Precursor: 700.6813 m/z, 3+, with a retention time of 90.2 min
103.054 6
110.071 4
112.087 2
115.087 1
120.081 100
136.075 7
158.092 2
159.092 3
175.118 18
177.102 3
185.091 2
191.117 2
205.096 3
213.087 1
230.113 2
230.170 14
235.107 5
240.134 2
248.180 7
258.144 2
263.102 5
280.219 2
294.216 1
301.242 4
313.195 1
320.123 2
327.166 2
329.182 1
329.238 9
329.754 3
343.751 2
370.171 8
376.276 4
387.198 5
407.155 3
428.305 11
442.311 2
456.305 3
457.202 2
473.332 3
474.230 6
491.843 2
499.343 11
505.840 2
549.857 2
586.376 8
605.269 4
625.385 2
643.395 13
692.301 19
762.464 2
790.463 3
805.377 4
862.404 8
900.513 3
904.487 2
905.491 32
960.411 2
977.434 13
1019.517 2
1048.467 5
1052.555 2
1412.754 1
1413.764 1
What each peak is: 175.118 [y1 +R], 387.198 [y3 +PD], 474.230 [y4 +S], 605.269 [y5 +M], 692.301 [y6 +S], 862.404 [y8 +GI], 977.434 [y9 +N[Deamidated]], 1048.467 [y10 +A], 329.238 [b1 +[TMT6plex]-V], 428.305 [b2 +V], 499.343 [b3 +A], 586.376 [b4 +S], 643.395 [b5 +G], 790.463 [b6 +F], 905.491 [b7 +D], 1052.555 [b8 +F], 158.092 [y1-NH3], 370.171 [y3-NH3], 457.202 [y4-NH3], 960.411 [y9-NH3], 625.385 [b5-H2O], 301.242 [a1], 762.464 [a6], 177.102 [int(GF-CO)], 185.091 [int(SP)], 205.096 [int(GF)], 213.087 [int(PD)], 235.107 [int(FD-CO)], 240.134 [int(VAS-H2O)], 258.144 [int(VAS)], 263.102 [int(FD)], 320.123 [int(GFD)], 407.155 [int(SGFD)], 112.087 [immonium R-NH3], 120.081 [immonium F], 230.170 [whole tag]
Suggested sequence: [TMT6plex]-VVASGFDFAN[Deamidated]GISMSPDR [fairly high]
Modifications: a TMT 6/10/11-plex tag on the N-terminus and deamidation on N10
Formula: C89[13C]4H143N22[15N]O30S
Calculated mass: 2099.0196 Da
Explained intensity: 81%
Bonds covered: 15 of 17
Source protein: Paraoxonase (PON1, Q2KIW1)
Position in protein: 215-232
Neutral mass: 2099.022 Da
Order taken from the database: G11-I12, P16-D17

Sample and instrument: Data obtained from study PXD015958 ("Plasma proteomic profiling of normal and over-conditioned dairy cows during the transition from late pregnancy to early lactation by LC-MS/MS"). Source organism: Bos taurus. The sample was digested using trypsin. The instrument in this experiment was Q Exactive Plus.